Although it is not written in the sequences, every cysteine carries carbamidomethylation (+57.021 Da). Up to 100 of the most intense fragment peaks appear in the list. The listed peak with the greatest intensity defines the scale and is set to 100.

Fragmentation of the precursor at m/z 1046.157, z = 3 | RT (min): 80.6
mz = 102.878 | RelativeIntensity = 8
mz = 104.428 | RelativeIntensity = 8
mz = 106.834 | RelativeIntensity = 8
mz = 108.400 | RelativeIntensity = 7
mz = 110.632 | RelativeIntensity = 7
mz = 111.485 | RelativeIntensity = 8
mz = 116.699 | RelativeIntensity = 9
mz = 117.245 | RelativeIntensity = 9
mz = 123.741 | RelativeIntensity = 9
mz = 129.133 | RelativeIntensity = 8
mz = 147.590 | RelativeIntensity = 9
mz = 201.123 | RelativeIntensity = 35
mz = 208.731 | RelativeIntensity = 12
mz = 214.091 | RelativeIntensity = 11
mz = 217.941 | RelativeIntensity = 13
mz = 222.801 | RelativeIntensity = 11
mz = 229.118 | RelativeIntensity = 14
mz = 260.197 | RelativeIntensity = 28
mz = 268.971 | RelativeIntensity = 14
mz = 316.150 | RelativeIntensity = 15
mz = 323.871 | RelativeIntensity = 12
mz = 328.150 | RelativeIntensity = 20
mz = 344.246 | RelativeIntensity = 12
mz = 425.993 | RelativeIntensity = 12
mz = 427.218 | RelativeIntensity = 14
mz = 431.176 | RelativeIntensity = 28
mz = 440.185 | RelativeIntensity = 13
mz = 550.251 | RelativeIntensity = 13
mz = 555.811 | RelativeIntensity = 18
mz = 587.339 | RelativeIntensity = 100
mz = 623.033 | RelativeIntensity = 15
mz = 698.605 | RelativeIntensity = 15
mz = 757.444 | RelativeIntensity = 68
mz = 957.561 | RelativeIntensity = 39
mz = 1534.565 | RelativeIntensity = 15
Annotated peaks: 260.197 (y2), 587.339 (y5), 757.444 (y7), 957.561 (y9), 229.118 (b2), 316.150 (b3), 431.176 (b4), 201.123 (a2), 328.150 (PTE internal), 427.218 (PSLE internal)
Possible peptides:
  DLSDFPSLENGMGTNDEDELSLGLPTELK (0.90)
Modifications: none | Theoretical neutral mass: 3135.4442 Da | Matched intensity: 56% | Bond coverage: 7 of 28 | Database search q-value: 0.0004 | Protein: Reticulophagy regulator 1 (RETREG1, Q9H6L5) | Position in protein: 346-374 | Taxon: Homo sapiens | Stretches of unproven order: D1-L2, F5-L20, S21-L22, G23-L24, P25-E27, L28-K29

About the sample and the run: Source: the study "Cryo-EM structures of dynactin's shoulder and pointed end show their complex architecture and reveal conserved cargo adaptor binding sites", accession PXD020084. The sample was obtained from Homo sapiens. Proteolysis: trypsin. What were the spectra measured on? Orbitrap Fusion Lumos.